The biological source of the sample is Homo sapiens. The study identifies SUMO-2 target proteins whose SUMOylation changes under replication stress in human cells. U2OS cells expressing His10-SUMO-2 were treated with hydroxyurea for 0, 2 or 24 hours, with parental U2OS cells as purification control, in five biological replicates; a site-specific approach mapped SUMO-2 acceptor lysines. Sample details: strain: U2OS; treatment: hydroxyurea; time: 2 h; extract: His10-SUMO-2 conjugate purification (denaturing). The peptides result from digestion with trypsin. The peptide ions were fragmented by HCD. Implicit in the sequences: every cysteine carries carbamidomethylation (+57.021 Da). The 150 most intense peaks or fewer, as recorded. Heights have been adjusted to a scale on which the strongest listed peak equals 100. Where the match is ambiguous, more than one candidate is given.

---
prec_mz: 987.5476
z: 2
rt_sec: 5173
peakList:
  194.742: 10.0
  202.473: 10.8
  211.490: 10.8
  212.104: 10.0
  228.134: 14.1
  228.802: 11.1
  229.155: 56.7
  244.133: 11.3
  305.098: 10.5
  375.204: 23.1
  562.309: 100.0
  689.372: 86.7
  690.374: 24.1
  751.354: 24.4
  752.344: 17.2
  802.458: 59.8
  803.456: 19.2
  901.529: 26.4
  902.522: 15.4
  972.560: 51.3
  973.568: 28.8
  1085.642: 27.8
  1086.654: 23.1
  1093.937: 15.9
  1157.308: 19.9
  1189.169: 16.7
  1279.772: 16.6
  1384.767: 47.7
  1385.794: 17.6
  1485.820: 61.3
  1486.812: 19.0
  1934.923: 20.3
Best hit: NLFLTGNQLAVLPAGAFAR via the M+1 peak (high)
Modified residues: none | Source protein: Trophoblast glycoprotein (TPBG, Q13641) | Protein's organism: Homo sapiens | Observed mass: 1973.081 Da (M+1 peak) | Residues whose order the peaks leave open: N1-L2, G6-Q8, P13-R19
Explained peaks: b_2 (228.134) | b_3 (375.204) | y_7 (689.372) | y_7+i (690.374) | y_8 (802.458) | y_8+i (803.456) | y_9 (901.529) | y_10 (972.560) | y_10+i (973.568) | y_11 (1085.642) | y_11+i (1086.654) | y_14 (1384.767) | y_15 (1485.820) | y_15+i (1486.812)